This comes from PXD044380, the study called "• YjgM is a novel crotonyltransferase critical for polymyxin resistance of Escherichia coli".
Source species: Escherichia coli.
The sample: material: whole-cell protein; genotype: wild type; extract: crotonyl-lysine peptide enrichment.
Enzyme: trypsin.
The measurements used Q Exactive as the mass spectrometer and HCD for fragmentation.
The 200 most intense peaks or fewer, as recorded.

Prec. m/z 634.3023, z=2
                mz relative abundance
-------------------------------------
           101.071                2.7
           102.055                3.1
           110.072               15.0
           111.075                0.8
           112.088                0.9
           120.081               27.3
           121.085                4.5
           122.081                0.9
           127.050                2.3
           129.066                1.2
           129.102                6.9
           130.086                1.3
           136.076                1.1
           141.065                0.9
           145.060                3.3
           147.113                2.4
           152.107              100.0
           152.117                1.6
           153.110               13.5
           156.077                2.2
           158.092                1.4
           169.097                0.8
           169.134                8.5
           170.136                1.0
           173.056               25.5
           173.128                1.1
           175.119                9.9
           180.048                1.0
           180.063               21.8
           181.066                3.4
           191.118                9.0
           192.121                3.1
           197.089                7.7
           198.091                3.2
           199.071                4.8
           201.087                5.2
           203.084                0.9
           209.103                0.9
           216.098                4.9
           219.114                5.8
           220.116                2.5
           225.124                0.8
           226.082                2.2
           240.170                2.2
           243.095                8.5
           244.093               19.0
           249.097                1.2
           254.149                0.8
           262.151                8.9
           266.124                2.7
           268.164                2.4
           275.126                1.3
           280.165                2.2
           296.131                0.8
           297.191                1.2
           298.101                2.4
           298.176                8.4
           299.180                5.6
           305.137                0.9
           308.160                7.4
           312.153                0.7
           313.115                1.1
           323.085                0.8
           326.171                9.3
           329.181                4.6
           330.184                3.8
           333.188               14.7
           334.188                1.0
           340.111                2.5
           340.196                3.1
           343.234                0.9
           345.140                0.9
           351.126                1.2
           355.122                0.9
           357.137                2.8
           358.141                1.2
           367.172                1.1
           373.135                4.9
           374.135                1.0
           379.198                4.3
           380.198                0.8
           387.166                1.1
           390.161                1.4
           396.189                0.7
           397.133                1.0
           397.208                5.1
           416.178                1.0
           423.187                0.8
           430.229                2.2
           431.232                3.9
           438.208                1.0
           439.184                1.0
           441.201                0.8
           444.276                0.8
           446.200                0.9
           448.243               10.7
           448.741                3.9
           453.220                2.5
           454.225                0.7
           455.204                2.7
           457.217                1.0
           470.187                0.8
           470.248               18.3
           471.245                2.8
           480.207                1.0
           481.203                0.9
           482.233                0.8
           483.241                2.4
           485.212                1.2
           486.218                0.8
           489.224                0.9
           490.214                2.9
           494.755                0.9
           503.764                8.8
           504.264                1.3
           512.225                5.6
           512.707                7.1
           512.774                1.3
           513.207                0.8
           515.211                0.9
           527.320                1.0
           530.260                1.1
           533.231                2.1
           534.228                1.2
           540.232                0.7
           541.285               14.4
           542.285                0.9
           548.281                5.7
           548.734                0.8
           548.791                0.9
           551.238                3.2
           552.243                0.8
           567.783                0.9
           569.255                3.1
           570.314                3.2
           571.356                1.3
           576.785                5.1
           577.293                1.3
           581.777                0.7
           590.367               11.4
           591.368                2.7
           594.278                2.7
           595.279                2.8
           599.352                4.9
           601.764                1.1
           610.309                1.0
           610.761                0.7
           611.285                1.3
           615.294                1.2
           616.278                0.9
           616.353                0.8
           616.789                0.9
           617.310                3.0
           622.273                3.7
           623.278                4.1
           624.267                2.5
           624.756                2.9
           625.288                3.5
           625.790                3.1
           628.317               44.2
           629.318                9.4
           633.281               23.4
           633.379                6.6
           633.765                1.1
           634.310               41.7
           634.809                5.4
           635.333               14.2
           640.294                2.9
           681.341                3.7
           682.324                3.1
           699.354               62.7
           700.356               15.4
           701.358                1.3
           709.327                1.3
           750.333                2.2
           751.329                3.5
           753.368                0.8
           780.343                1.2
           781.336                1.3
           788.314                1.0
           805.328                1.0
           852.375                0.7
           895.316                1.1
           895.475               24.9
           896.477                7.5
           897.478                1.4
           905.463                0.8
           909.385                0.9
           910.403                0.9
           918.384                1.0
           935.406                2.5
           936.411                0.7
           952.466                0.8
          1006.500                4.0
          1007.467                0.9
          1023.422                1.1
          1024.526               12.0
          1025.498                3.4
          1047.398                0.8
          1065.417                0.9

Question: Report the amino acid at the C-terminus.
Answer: Residue: arginine (R).

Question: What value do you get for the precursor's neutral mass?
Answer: It is 1266.590 Da, since (m/z − 1.00728) × 2 gives that value.

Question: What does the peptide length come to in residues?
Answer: 12 residues long.

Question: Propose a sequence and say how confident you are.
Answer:
* DGAEK(cr)ASAHASR (very strong, 99%)

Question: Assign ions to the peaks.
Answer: 101.071 [int GA-CO], 102.055 [E immonium], 110.072 [H immonium], 111.075 [H immonium M+1], 112.088 [R-NH3 immonium], 129.066 [int GA], 145.060 [a(2)], 158.092 [y(1)-NH3], 173.056 [b(2)], 175.119 [y(1)], 201.087 [int AE], 209.103 [int AH], 216.098 [a(3)], 226.082 [b(3)-H2O], 240.170 [int K(cr)A-CO], 244.093 [b(3)], 262.151 [y(2)], 268.164 [int K(cr)A], 298.176 [int EK(cr)-CO], 308.160 [int EK(cr)-H2O], 326.171 [int EK(cr)], 333.188 [y(3)], 334.188 [y(3) M+1], 345.140 [a(4)], 355.122 [b(4)-H2O], 367.172 [int ASAH], 373.135 [b(4)], 374.135 [b(4) M+1], 379.198 [int AEK(cr)-H2O], 380.198 [int AEK(cr)-H2O M+1], 397.208 [int AEK(cr)], 448.243 [y(8)++], 448.741 [y(8)++ M+1], 453.220 [y(4)-NH3], 454.225 [y(4)-NH3 M+1], 470.248 [y(4)], 541.285 [y(5)], 542.285 [y(5) M+1], 548.281 [y(10)++], 567.783 [y(11)-H2O++], 569.255 [b(5)], 610.309 [y(6)-H2O], 611.285 [y(6)-NH3], 628.317 [y(6)], 629.318 [y(6) M+1], 640.294 [b(6)], 681.341 [y(7)-H2O], 682.324 [y(7)-NH3], 699.354 [y(7)], 700.356 [y(7) M+1], 701.358 [y(7) M+2], 781.336 [b(8)-NH3], 895.475 [y(8)], 896.477 [y(8) M+1], 897.478 [y(8) M+2], 1006.500 [y(9)-H2O], 1024.526 [y(9)]